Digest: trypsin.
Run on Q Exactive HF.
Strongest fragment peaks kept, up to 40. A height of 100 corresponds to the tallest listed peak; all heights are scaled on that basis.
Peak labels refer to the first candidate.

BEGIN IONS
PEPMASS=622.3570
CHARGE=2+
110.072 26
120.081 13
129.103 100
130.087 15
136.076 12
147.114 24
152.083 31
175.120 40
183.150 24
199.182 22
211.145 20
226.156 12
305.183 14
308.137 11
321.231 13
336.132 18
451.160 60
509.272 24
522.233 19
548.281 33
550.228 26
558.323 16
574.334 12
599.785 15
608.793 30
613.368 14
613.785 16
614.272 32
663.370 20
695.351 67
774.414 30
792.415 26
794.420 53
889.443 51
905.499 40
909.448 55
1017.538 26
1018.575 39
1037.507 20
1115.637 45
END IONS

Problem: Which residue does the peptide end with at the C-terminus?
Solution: R (arginine).

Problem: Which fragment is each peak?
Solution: {"175.120": "y1", "574.334": "y5", "774.414": "y7", "889.443": "y8", "1017.538": "y9", "509.272": "y9²⁺", "199.182": "a2"}

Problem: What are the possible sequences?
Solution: LLKDAEALSQR
How sure: secure

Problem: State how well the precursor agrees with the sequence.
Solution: Taking 622.3539 as the calculated m/z, the error equals +5.0 ppm.

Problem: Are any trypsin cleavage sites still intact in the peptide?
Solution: Missed cleavage count: 1; located after K3.